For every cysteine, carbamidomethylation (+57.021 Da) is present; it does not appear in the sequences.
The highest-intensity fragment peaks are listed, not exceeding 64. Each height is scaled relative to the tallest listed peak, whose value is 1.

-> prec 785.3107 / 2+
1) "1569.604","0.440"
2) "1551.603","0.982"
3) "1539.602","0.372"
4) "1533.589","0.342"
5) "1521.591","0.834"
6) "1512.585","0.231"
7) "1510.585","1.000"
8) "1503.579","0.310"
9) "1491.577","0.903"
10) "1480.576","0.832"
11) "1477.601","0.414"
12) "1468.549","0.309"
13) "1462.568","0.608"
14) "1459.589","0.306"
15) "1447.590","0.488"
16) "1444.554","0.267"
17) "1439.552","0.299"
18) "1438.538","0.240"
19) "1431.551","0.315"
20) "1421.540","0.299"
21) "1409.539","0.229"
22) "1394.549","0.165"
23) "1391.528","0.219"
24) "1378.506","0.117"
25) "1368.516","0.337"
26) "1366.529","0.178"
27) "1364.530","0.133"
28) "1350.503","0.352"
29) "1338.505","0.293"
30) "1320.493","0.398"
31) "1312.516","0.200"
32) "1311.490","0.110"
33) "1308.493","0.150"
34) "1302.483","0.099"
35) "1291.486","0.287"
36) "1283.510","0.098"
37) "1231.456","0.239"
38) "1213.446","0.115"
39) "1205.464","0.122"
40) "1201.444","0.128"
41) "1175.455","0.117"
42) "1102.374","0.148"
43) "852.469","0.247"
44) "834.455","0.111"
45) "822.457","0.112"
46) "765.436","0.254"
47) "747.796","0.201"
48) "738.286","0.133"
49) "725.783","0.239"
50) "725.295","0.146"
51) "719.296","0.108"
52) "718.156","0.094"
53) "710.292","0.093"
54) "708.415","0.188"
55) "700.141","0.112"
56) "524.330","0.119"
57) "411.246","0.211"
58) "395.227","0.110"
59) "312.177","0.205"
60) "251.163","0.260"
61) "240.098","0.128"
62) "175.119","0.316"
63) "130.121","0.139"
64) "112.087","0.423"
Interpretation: QEYDESGPSIVHR, carrying an iron(III) ion in place of three protons (+52.911 Da) at an undetermined site, low
Interpreted peaks: y1 +R at 175.119, y2 +H at 312.177, y3 +V at 411.246, y4 +I at 524.330, y6 +PS at 708.415, y7 +G at 765.436, y8 +S at 852.469, y11 +YDE[Cation:Fe] at 1312.516, b5 at 718.156, y8-H2O at 834.455, b2-H2O at 240.098, b5-H2O at 700.141, prec at 1569.604, R-NH3 immonium at 112.087

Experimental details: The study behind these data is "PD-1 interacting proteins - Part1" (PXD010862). Material from Mus musculus was analysed. The study identifies proteins interacting with the coinhibitory receptor PD-1 in primary mouse CD4+ effector T cells by affinity purification of endogenously Twin-Strep-tagged PD-1 followed by mass spectrometry. Cells from PD-1-OST knock-in mice and from wild-type control mice were left unstimulated or treated with pervanadate for 2, 5 or 15 min, in three independent biological replicates. Recorded for this sample: material: CD4+ effector T cells; extract: Strep-Tactin affinity purification of PD-1 complexes. The proteins were cleaved with trypsin. Recorded on Orbitrap Fusion Lumos. Processing: isotope clusters collapsed and converted to charge 1; other peaks left as measured.